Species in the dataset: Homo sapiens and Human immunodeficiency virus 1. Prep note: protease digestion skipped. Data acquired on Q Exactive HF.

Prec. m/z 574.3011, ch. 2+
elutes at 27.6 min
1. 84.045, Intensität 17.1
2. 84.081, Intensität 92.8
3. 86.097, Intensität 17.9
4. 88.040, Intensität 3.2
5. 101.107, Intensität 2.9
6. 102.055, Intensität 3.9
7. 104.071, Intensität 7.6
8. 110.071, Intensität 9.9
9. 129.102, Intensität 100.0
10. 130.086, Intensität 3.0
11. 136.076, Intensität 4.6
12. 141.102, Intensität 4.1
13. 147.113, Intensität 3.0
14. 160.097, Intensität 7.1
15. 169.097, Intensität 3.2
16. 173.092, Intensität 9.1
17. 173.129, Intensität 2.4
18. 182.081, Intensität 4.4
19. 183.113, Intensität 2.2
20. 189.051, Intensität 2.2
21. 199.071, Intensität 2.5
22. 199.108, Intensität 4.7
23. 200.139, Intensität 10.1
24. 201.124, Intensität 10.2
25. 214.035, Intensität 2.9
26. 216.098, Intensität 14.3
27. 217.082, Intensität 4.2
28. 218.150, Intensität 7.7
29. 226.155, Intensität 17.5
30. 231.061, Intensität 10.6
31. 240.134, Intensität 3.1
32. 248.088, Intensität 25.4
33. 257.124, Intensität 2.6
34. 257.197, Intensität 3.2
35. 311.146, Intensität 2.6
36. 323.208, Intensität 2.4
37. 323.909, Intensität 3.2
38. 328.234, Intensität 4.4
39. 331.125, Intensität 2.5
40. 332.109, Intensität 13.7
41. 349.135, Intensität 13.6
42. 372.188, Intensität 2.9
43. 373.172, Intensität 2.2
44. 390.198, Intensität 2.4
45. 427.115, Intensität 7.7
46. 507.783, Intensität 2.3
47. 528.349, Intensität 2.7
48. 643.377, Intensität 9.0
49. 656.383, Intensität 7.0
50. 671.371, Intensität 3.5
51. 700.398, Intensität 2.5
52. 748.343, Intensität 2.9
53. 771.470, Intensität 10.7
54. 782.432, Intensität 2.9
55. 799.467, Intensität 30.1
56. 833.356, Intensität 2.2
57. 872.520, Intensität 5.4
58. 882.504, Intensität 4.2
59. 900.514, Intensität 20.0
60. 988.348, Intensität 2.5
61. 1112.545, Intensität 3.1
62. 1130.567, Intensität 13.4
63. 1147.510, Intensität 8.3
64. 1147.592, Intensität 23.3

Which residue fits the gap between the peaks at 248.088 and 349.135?
The residue mass of threonine (T) is 101.048, which matches the gap of 101.047.

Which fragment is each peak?
y(2) +ND 248.088
y(3) +T 349.135
b(2) +KA 200.139
b(3) +K 328.234
b(5) +SL 528.349
b(6) +D 643.377
b(7) +G 700.398
b(8) +V 799.467
b(9) +T 900.514
b(10)(2+) +N 507.783
y(2)-NH3 231.061
y(3)-H2O 331.125
y(3)-NH3 332.109
b(2)-NH3 183.113
b(9)-H2O 882.504
a(1) 101.107
a(8) 771.470
a(9) 872.520
prec 1147.592
int. GVTN 372.188
int. SLDG 373.172
imm K-NH3 84.081
imm L/I 86.097
imm D 88.040

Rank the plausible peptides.
#1 KAKSLDGVTND	0.99

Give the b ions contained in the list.
b2, b3, b5, b6, b7, b8, b9 and b10.

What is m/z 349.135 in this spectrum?
m/z 349.135 is identified as y(3), representing the last 3 residues (TND), charge 1+.

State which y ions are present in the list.
y2 and y3.